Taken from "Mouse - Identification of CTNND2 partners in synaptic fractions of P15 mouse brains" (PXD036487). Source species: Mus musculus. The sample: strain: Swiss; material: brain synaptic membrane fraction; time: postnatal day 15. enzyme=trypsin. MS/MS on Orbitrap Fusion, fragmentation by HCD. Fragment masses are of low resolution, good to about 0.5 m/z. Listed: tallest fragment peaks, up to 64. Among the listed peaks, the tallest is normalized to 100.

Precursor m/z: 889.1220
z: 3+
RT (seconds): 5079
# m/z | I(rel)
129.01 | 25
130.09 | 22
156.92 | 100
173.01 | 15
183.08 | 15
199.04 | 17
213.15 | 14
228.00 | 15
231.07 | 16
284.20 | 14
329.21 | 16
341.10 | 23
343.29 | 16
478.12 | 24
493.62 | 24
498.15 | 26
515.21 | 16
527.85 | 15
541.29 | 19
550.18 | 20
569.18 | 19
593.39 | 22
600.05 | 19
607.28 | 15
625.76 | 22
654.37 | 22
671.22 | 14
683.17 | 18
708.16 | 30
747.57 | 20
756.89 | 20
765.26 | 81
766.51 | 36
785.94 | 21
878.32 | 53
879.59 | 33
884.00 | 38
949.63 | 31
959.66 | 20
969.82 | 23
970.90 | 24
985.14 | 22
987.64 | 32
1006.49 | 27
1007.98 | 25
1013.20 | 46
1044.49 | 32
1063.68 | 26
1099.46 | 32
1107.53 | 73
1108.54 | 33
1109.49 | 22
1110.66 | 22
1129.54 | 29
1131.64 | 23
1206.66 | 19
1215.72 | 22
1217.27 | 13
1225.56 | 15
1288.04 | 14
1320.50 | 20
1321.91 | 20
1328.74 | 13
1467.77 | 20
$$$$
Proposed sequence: QQKEEETILVFNVTQLGTEATMR
Reliability: 0.99
Alternatives: none
Mods: none | Chemical formula: C114H189N31O40S | Precursor mass error: +0.5 ppm | Backbone bonds with an ion: 12 of 22 | Species: Mus musculus | Precursor neutral mass: 2664.344 Da
Peak assignments:
156.92 y1-H2O
478.12 y4
493.62 b8^2
550.18 b9^2
600.05 b10^2
607.28 y5
708.16 y6
765.26 y7
878.32 y8
970.90 b17-NH3^2 or b17-H2O^2
1006.49 y9
1099.46 b9
1107.53 y10
1108.54 y10 13C
1206.66 y11
1320.50 y12
1467.77 y13